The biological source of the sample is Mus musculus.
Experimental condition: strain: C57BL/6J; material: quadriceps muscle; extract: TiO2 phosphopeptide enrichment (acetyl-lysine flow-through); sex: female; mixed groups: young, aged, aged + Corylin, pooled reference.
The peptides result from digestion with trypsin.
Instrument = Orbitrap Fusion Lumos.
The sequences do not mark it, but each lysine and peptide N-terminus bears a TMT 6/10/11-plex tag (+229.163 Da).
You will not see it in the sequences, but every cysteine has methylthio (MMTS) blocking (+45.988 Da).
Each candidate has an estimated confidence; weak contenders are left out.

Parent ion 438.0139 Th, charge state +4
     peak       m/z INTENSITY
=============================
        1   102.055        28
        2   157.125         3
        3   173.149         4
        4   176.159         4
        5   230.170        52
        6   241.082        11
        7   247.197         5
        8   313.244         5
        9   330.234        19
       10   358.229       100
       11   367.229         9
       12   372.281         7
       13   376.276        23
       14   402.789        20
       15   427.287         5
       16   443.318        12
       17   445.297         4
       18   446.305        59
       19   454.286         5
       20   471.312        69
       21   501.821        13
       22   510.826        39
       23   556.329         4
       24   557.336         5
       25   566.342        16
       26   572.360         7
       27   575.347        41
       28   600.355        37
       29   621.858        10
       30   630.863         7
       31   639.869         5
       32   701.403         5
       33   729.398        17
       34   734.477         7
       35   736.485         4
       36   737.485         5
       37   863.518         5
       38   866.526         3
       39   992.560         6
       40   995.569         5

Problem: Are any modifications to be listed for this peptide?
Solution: No, nothing to report.

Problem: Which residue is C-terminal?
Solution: Residue: lysine (K).

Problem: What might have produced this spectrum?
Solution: {"QLEEESKAK": "firm"}

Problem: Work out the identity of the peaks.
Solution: y1+ = 376.28, y3++ = 402.79, y4++ = 446.31, y5++ = 510.83, y6++ = 575.35, y7++ = 639.87, b1+ = 358.23, b2+ = 471.31, b3+ = 600.36, b4+ = 729.40, y5-H2O++ = 501.82, y6-H2O++ = 566.34, y7-H2O++ = 630.86, b2-NH3+ = 454.29, a1+ = 330.23, a2+ = 443.32, a3+ = 572.36, a4+ = 701.40, internal SK-H2O = 427.29, internal SK = 445.30, imm E = 102.06, tag ion = 230.17

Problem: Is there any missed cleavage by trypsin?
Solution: 1 found, after K7.

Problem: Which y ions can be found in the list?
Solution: y1, y3, y4, y5, y6 and y7.

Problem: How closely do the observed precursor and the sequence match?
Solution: Computed m/z 438.0145, giving -1.3 ppm error.

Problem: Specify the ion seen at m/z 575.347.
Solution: m/z 575.347 is labelled y6++, which refers to the last 6 residues (EESKAK), charge 2+.